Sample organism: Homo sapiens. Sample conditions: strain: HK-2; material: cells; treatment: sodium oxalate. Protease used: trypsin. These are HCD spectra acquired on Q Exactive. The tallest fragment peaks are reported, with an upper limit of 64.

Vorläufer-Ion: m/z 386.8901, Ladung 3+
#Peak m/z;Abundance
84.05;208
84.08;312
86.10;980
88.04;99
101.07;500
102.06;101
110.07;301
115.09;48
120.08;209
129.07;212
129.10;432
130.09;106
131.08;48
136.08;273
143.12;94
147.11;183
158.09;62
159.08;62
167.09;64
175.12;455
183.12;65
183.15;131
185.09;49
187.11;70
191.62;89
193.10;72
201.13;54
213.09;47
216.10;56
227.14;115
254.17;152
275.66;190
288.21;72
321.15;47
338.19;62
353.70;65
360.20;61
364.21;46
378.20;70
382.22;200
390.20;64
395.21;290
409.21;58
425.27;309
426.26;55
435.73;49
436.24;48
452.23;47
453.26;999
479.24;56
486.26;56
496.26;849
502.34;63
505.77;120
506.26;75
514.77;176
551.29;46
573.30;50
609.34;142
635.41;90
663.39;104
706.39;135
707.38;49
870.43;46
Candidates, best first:
1. RPQAPITGYR: 99%
Mods: none; Chemical formula: C51H83N17O14; Calculated monoisotopic mass: 1157.6305 Da; Mass error: +15.4 ppm; Bond coverage: 8 of 9; Source protein: Fibronectin (FN1, P02751); Location: 833-842; Species: Homo sapiens; Observed mass: 1157.648 Da; Order not fixed by the main ion series: R1-P2
Peak identities: 84.05 [imm Q-NH3], 86.10 [imm L/I], 101.07 [imm Q], 131.08 [int TG-CO], 136.08 [imm Y], 158.09 [y1-NH3], 159.08 [int TG], 175.12 [y1], 191.62 [b3²⁺], 227.14 [b4²⁺], 254.17 [b2], 275.66 [b5²⁺], 321.15 [y2-NH3], 338.19 [y2], 353.70 [y6²⁺], 364.21 [b3-H2O], 382.22 [b3], 395.21 [y3], 425.27 [a4], 436.24 [b4-NH3], 453.26 [b4], 496.26 [y4], 609.34 [y5], 635.41 [a6], 663.39 [b6], 706.39 [y6]